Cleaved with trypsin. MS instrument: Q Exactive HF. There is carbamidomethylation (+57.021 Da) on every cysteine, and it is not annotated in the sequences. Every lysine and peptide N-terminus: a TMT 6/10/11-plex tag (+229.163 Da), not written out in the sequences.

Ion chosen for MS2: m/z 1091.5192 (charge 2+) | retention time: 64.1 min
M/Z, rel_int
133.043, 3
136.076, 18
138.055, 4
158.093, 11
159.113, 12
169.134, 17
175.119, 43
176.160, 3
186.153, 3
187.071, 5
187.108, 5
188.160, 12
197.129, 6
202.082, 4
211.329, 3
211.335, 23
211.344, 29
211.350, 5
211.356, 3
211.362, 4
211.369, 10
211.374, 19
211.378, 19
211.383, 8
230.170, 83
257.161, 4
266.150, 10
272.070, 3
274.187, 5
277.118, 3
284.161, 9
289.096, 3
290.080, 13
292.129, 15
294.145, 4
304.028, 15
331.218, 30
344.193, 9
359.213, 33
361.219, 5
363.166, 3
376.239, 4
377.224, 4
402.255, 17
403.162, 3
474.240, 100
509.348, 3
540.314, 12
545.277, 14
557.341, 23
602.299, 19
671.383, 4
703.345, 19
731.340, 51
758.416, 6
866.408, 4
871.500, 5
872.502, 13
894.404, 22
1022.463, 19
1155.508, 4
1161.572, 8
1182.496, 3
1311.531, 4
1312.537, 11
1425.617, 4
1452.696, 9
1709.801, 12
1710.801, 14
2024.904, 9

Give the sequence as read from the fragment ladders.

The 2+ precursor at m/z 1091.5192 corresponds to a neutral mass of 2181.024 Da.

y ions read from the C-terminal end; the starting point is water plus a proton (19.018):
y1 175.119: +156.101 = R
y2 274.187: +99.068 = V
y3 361.219: +87.032 = S
y5 557.341: +196.122 = perhaps P + V (order unknown)
y6 671.383: +114.042 = N
y7 758.416: +87.033 = S
y8 871.500: +113.084 = L/I
Beyond the last y ion, up to the whole peptide (MH+): 1310.53 = an unresolved gap

Start at 1.007 (a proton) and follow the b series from the N-terminus:
b1 359.213: +358.206 = E with the terminal +229.16
b2 474.240: +115.027 = D
b3 545.277: +71.037 = A
b4 602.299: +57.022 = G
b5 731.340: +129.041 = E
b6 894.404: +163.064 = Y
b7 1022.463: +128.059 = Q
b8 1182.496: +160.033 = C(+57.02)
b9 1311.531: +129.035 = E

Together the steps give EDAGEYQCELSN[196.122 Da]SVR, with each open stretch written as its mass. Any L could be I.

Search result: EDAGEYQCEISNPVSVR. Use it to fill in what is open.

- PV: calculated 196.121, observed 196.122
The whole peptide comes to 2181.021 Da, against 2181.024 measured.

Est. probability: 99%
Fragment assignments:
175.119,y1
274.187,y2
361.219,y3
557.341,y5
671.383,y6
758.416,y7
871.500,y8
359.213,b1
474.240,b2
545.277,b3
602.299,b4
731.340,b5
894.404,b6
1022.463,b7
1182.496,b8
1311.531,b9
158.093,y1-NH3
257.161,y2-NH3
344.193,y3-NH3
540.314,y5-NH3
331.218,a1
703.345,a5
866.408,a6
159.113,internal-VS-CO
169.134,internal-PV-CO
187.071,internal-DA
187.108,internal-VS
197.129,internal-PV
202.082,internal-SN
266.150,internal-PVS-H2O
272.070,internal-CE-H2O
284.161,internal-PVS
289.096,internal-QC
290.080,internal-CE
292.129,internal-YQ
403.162,internal-CEI
133.043,imm C(cam)
136.076,imm Y
230.170,whole tag